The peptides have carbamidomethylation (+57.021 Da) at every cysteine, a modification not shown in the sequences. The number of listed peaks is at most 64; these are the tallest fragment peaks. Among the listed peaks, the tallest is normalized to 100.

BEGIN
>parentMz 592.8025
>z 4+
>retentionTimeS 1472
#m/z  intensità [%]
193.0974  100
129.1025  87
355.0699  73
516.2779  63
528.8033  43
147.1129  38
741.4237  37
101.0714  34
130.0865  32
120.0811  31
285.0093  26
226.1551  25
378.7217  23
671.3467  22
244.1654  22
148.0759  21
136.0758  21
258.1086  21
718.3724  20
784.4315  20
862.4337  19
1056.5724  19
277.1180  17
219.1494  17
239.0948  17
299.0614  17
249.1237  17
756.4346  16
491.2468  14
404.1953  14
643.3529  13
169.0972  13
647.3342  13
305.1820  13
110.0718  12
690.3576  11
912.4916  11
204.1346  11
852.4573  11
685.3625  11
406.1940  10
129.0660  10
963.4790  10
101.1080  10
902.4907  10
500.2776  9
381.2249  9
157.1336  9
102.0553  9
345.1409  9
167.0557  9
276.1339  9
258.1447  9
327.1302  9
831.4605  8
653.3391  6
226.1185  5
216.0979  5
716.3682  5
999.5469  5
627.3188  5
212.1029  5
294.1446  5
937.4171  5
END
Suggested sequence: VGQRETLQNSEQEQPKPNTGK - highly likely, 90%
Chemical formula: C97H162N32O37
Intensity explained: 37%
Bonds covered: 8 of 20
Order taken from the database: V1-T6, N9-Q14, P15-K16, P17-N18
Peak identities: 129.1025 [a2]; 516.2779 [y5]; 147.1129 [y1]; 741.4237 [y7]; 101.0714 [imm. Q]; 130.0865 [y1-NH3]; 671.3467 [b6]; 784.4315 [b7]; 756.4346 [a7]; 643.3529 [a6]; 305.1820 [y3]; 912.4916 [b8]; 204.1346 [y2]; 852.4573 [y8-NH3]; 101.1080 [imm. K]; 102.0553 [imm. E]; 345.1409 [int SEQ]; 327.1302 [int SEQ-H2O]; 653.3391 [b6-H2O]

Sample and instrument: The biological source of the sample is Mus musculus. Conditions of this sample: fraction: SAX fraction pH 11. Enzyme: trypsin. Fragmentation: HCD.